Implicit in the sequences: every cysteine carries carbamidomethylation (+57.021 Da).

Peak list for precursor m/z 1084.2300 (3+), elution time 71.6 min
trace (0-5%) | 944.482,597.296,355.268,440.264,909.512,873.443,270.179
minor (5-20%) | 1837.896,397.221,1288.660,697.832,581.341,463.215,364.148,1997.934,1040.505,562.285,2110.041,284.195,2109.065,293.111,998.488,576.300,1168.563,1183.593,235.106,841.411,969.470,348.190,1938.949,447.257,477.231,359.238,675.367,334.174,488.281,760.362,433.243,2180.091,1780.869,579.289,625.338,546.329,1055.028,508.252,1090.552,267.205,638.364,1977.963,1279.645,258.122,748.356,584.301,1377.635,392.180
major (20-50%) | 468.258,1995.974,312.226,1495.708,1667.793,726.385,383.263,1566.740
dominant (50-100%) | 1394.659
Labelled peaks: 359.238 = y(3) +AIR, 488.281 = y(4) +E, 625.338 = y(5) +H, 726.385 = y(6) +T, 841.411 = y(7) +D, 969.470 = y(8) +Q, 1040.505 = y(9) +A, 1168.563 = y(10) +Q, 1394.659 = y(12) +PE, 697.832 = y(12)(2+), 1495.708 = y(13) +T, 748.356 = y(13)(2+), 1566.740 = y(14) +A, 1667.793 = y(15) +T, 1780.869 = y(16) +L, 1837.896 = y(17) +G, 1938.949 = y(18) +T, 1995.974 = y(19) +G, 998.488 = y(19)(2+), 2109.065 = y(20) +I, 1055.028 = y(20)(2+), 2180.091 = y(21) +A, 1090.552 = y(21)(2+), 1183.593 = y(22)(2+) +W, 1288.660 = y(24)(2+) +PI, 312.226 = b(3) +VVI, 383.263 = b(4) +A, 546.329 = b(5) +Y, 675.367 = b(6) +E, 1377.635 = y(12)-NH3, 1977.963 = y(19)-H2O, 1279.645 = y(24)-H2O(2+), 355.268 = a(4), 235.106 = internal-AY, 258.122 = internal-WA, 284.195 = internal-VIA, 293.111 = internal-YE, 348.190 = internal-IAY, 364.148 = internal-AYE, 397.221 = internal-PIW, 447.257 = internal-VIAY, 468.258 = internal-PIWA, 477.231 = internal-IAYE, 581.341 = internal-PIWAI, 638.364 = internal-PIWAIG
Best match: VVIAYEPIWAIGTGLTATPEQAQDTHEAIR
Posterior probability: 0.99
Modified residues: none | Calculated monoisotopic mass: 3249.6670 Da | Backbone bonds with an ion: 23 of 29 | Protein's organism: Phaeodactylum tricornutum | Residues the ladder does not order: V1-I3, P7-I8, P19-E20, A28-R30

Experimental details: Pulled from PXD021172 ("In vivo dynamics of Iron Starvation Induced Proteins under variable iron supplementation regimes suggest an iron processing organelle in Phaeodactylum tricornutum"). This one is from Phaeodactylum tricornutum. Proteins were proteolysed with trypsin. Which instrument? Q Exactive Plus.